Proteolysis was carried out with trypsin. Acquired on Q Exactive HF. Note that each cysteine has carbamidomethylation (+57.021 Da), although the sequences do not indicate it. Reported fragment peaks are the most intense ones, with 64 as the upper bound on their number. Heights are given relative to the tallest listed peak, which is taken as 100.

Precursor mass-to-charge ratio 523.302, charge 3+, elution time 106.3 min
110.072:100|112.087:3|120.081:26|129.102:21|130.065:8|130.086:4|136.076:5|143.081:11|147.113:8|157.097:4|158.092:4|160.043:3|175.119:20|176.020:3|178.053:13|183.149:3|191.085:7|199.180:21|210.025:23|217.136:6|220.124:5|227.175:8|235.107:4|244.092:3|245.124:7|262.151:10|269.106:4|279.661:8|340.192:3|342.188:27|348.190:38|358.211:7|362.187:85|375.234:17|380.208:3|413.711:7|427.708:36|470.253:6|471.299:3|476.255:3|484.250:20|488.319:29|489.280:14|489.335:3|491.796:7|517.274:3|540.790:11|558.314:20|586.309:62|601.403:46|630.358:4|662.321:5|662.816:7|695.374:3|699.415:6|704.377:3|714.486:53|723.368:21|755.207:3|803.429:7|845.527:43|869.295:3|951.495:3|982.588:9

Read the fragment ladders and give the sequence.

With m/z 523.302 and charge 3+, the precursor has a neutral mass of 1566.884 Da.

y series from the C-terminal end, starting value H2O + H+ (19.018):
y1 175.119: +156.101 = R
y2 262.151: +87.032 = S
y3 375.234: +113.083 = L/I
y4 488.319: +113.085 = L/I
y5 601.403: +113.084 = L/I
y6 714.486: +113.083 = L/I
y7 845.527: +131.041 = M
y8 982.588: +137.061 = H
Step from the last y ion to MH+: 585.30 = a gap that this step does not resolve

The b ladder begins at 1.007 (a proton) and is read from the N-terminus:
b(n) 342.188: +341.181 = a gap that this step does not resolve
b(n) 586.309: +244.121 = a gap, perhaps F + P, or L/I + M
b(n) 723.368: +137.059 = H

So far the sequence reads <341.181><244.121>HMLLLLSR, with masses in place of the unread parts. L is written for L/I.

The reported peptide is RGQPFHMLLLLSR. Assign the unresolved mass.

- RGQ: calculated 341.181, observed 341.181
- PF: calculated 244.121, observed 244.121
The whole peptide comes to 1566.882 Da, against 1566.884 measured.

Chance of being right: 99%
Assigned peaks: 110.072 imm. H; 112.087 imm. R-NH3; 120.081 imm. F; 158.092 y1-NH3; 175.119 y1; 199.180 internal LL-CO; 220.124 b4++; 227.175 internal LL; 245.124 y2-NH3; 262.151 y2; 269.106 internal HM; 342.188 b3; 358.211 y3-NH3; 362.187 b6++; 375.234 y3; 427.708 b7++; 471.299 internal MLLL; 484.250 b8++; 488.319 y4; 491.796 y8++; 540.790 b9++; 558.314 a5; 586.309 b5; 601.403 y5; 695.374 a6; 714.486 y6; 723.368 b6; 845.527 y7; 982.588 y8